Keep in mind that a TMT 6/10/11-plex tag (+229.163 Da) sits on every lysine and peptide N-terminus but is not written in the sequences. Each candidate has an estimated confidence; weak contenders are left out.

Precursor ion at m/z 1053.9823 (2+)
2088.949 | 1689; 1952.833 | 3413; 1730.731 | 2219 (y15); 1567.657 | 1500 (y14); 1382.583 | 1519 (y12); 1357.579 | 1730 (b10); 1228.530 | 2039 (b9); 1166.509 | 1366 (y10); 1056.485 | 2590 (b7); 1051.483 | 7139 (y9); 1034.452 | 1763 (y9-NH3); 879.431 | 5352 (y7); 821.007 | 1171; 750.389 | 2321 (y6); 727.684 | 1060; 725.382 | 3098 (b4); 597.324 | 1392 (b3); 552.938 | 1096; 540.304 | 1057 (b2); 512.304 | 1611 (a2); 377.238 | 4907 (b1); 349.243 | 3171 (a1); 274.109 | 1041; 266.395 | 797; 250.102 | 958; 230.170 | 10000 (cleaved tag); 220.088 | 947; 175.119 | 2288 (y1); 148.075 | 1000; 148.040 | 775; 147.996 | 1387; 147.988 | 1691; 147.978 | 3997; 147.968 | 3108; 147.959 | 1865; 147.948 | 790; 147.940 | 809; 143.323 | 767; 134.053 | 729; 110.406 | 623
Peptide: FYGQSEDGDEFNNSIR, almost certain
Molecular formula: C88[13C]4H132N23[15N]O33
Theoretical neutral mass: 2105.9493 Da
Precursor mass error: +0.3 ppm
Matched intensity: 66%
Bond coverage: 9 of 15
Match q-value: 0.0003
From protein: Dedicator of cytokinesis 5 (DOCK5, A0A8C0Z341)
Residues: 777-792
Observed mass: 2105.950 Da
Residues whose order the peaks leave open: S5-E6, G8-D9, F11-I15

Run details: Sample organism: Canis lupus familiaris. Conditions of this sample: strain: MDCK-II. Digest: trypsin. The spectra were recorded on Orbitrap Fusion Lumos.